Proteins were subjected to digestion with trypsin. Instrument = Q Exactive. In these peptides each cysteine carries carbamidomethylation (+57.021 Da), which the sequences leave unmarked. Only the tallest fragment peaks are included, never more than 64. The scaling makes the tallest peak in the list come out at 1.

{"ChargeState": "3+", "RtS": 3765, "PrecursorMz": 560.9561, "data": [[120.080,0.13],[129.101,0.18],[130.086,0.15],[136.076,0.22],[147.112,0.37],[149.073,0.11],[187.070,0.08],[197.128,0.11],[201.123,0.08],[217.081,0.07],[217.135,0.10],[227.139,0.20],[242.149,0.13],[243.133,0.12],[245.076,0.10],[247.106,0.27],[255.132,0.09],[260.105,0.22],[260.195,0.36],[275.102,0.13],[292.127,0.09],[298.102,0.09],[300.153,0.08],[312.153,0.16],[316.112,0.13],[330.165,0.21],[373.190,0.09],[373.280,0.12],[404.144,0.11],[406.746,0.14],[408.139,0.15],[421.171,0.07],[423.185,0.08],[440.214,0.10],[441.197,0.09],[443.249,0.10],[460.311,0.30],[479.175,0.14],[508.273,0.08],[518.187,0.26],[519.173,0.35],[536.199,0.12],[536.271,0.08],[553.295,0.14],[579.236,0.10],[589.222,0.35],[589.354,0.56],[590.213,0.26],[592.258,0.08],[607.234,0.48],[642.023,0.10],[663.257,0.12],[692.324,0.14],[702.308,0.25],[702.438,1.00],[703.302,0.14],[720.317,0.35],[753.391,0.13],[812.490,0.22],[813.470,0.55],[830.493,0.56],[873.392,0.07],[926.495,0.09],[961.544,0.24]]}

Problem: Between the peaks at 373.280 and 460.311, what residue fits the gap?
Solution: Measured gap 87.031 versus residue mass 87.032: a match to serine (S).

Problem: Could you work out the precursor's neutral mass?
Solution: 1679.846 Da, the result of (m/z minus 1.00728) times 3.

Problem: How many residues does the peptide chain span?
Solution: The peptide has 14 residues.

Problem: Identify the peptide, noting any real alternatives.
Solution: QYEDALMQLESILK (near certain)

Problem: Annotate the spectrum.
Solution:
129.101 → y1-18
130.086 → y1-17
136.076 → Imm-Y
147.112 → y1
187.070 → internal-DA
201.123 → internal-SI
217.081 → internal-ES
242.149 → internal-QL
243.133 → internal-LE
245.076 → internal-ED
260.105 → internal-MQ
260.195 → y2
275.102 → b2-17
292.127 → b2
298.102 → internal-EDA-18
300.153 → internal-DAL
312.153 → internal-LES-18
316.112 → internal-EDA
330.165 → internal-LES
373.190 → internal-LMQ
373.280 → y3
404.144 → b3-17
406.746 → y7-18^2
408.139 → internal-YED
421.171 → b3
443.249 → internal-LESI
460.311 → y4
479.175 → internal-YEDA
518.187 → b4-18
519.173 → b4-17
536.199 → b4
579.236 → a5
589.222 → b5-18
589.354 → y5
590.213 → b5-17
607.234 → b5
692.324 → a6
702.308 → b6-18
702.438 → y6
720.317 → b6
812.490 → y7-18
813.470 → y7-17
830.493 → y7
961.544 → y8

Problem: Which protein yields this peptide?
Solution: Cytochrome P450 family 20 subfamily A member 1 (A0A8C0P3X3), residues 229 to 242 (other genes whose proteins hold it: 2).